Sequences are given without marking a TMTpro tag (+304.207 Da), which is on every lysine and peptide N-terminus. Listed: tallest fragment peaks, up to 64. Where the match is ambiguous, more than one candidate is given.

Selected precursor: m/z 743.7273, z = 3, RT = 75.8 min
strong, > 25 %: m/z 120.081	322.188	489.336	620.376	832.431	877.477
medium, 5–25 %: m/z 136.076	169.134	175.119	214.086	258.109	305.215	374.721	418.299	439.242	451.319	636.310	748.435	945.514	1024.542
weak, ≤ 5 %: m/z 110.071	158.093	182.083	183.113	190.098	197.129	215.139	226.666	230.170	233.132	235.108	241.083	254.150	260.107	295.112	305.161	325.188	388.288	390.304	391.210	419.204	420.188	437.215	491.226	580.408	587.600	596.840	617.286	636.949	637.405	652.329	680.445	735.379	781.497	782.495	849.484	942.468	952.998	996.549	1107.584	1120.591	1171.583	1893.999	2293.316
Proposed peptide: LAMQEFM[+15.9949]ILPVGAAN[+0.9840]FR
Estimated probability: 99%
Mods: oxidation on M7 and deamidation on N15
Elemental formula: C95[13C]7H162N22[15N]2O27S2
Monoisotopic mass: 2228.1658 Da
Error: -2.6 ppm
Cleavages seen: 14 of 16
Observed mass: 2228.160 Da
Order not fixed by the main ion series: G12-A14
Identified fragments: 175.119: y1, 322.188: y2, 437.215: y3, 636.310: y6, 735.379: y7, 832.431: y8, 945.514: y9, 418.299: b1, 489.336: b2, 620.376: b3, 748.435: b4, 877.477: b5, 1024.542: b6, 1171.583: b7, 158.093: y1-NH3, 305.161: y2-NH3, 419.204: y3-H2O, 420.188: y3-NH3, 491.226: y4-NH3, 1107.584: b7-CH4SO, 390.304: a1, 849.484: a5, 996.549: a6, 169.134: int PV-CO, 197.129: int PV, 254.150: int PVG, 258.109: int QE, 260.107: int MQ, 295.112: int FM[+15.9949], 325.188: int PVGA, 120.081: F immonium, 305.215: intact tag

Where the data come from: The sample derives from Homo sapiens. The sample: strain: LNCaP; material: nuclear lysate. Digestion of the proteins employed trypsin. MS instrument: Orbitrap Exploris 480 | fragmentation: HCD.